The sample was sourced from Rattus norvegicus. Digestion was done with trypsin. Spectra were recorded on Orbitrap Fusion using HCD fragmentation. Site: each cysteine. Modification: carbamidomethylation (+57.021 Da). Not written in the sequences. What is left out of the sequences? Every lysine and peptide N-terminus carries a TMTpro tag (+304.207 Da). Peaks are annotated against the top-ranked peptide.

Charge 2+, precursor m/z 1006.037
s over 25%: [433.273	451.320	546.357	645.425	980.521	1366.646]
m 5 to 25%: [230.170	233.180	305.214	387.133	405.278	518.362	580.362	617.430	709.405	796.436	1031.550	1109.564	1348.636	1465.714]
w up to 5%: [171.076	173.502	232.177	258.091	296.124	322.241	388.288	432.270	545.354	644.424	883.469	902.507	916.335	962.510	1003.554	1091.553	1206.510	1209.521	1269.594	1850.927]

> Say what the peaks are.
| m/z | ion |
|---|---|
| 451.320 | y1 +K |
| 580.362 | y2 +E |
| 709.405 | y3 +E |
| 796.436 | y4 +S |
| 883.469 | y5 +S |
| 980.521 | y6 +P |
| 1109.564 | y7 +E |
| 1269.594 | y8 +C |
| 1366.646 | y9 +P |
| 1465.714 | y10 +V |
| 433.273 | b1 +Q |
| 546.357 | b2 +I |
| 645.425 | b3 +V |
| 902.507 | b5 +PC |
| 1031.550 | b6 +E |
| 962.510 | y6-H2O |
| 1091.553 | y7-H2O |
| 1348.636 | y9-H2O |
| 405.278 | a1 |
| 518.362 | a2 |
| 617.430 | a3 |
| 1003.554 | a6 |
| 258.091 | int. PC |
| 387.133 | int. PCE |
| 305.214 | tag ion |

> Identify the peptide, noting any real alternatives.
QIVPCEPSSEEK (99%)

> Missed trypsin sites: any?
No site was missed.